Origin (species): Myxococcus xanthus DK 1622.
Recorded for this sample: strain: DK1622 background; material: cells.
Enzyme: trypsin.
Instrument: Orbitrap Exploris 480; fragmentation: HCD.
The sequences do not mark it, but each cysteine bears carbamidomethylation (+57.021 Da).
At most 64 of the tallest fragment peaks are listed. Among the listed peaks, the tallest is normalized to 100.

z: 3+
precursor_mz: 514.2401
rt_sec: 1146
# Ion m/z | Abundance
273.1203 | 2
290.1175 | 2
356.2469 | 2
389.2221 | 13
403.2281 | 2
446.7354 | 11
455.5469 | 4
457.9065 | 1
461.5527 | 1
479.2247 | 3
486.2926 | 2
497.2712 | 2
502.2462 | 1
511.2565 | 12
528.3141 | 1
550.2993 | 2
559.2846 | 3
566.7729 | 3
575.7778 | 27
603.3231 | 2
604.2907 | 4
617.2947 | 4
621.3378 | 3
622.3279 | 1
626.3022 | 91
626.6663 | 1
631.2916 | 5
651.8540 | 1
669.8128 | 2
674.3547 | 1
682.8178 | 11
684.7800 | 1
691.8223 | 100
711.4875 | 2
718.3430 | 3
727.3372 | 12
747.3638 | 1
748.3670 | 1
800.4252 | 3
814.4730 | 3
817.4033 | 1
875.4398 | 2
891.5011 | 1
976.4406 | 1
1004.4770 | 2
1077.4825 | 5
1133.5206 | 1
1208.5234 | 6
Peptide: SAMTEEDRAFLDR - high, 99%
Monoisotopic mass: 1539.6988 Da; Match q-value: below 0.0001; Source protein: Adventurous-gliding motility protein Z (aglZ, Q1D823); Position in protein: 168-180; Residues the ladder does not order: L11-R13
Peak annotations: 403.23 is y3, 550.30 is y4, 621.34 is y5, 389.22 is y6++, 446.74 is y7++, 511.26 is y8++, 575.78 is y9++, 626.30 is y10++, 691.82 is y11++, 461.55 is y11+++, 727.34 is y12++, 290.12 is b3, 273.12 is y2-NH3, 603.32 is y5-H2O, 875.44 is y7-NH3, 1004.48 is y8-NH3, 502.25 is y8-H2O++, 1133.52 is y9-NH3, 566.77 is y9-H2O++, 617.29 is y10-H2O++, 682.82 is y11-H2O++